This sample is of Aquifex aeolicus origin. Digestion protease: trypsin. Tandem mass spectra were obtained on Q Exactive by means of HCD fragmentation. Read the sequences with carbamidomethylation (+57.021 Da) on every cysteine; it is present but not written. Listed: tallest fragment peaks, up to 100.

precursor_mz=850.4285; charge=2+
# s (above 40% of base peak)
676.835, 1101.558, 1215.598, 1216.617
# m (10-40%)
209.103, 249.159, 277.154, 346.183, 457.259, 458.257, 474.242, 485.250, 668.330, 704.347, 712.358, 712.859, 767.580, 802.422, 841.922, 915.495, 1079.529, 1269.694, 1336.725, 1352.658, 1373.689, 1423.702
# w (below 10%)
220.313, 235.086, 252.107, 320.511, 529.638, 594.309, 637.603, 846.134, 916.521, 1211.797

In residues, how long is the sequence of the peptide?
It contains 15 residues.

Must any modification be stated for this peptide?
No modifications to list.

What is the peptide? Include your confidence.
  YLAHNGEINTIQGNR 99%

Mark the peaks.
1215.598 y11 | 1101.558 y10 | 676.835 y12^2 | 841.922 prec-NH3^2 | 712.859 y13^2 iso1 | 485.250 b4 | 915.495 y8 | 712.358 y13^2 | 802.422 y7 | 277.154 b2 | 209.103 int(AH) | 474.242 y4 | 249.159 a2 | 1423.702 y13 | 346.183 y3 | 668.330 y12-NH3^2 | 1352.658 y12 | 458.257 y8^2 | 252.107 int(HN)

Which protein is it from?
Glutamate synthase [NADPH] large chain (gltB, O67512), residues 223 to 237.

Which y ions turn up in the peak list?
y3, y4, y7, y8, y10, y11, y12 and y13.

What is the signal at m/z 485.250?
Assignment for m/z 485.250: b4, i.e. the first 4 residues (YLAH), charge 1+.

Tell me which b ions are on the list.
b2 and b4.